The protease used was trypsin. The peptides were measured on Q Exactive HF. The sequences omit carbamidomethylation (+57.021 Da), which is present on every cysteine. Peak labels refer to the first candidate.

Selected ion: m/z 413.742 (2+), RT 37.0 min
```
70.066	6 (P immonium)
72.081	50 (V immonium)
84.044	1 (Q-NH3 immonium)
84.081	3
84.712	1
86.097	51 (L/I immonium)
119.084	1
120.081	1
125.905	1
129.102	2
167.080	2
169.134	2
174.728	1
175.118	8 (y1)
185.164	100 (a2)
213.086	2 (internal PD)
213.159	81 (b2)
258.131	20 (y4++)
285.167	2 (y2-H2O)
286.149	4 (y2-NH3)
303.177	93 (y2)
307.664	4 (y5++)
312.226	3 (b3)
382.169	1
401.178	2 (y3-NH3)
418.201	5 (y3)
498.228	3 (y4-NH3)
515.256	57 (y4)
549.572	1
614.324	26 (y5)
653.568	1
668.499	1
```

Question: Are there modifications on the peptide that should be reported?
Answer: Nope.

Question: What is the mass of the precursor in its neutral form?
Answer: Using (m/z − 1.00728) × 2, the mass is 825.469 Da.

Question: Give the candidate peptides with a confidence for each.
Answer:
1. VIVPDQR [secure]

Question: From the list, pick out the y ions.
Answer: y1, y2, y3, y4 and y5.

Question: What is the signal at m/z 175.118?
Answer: Peak m/z 175.118 -> y1: the last residue (R), charge 1+.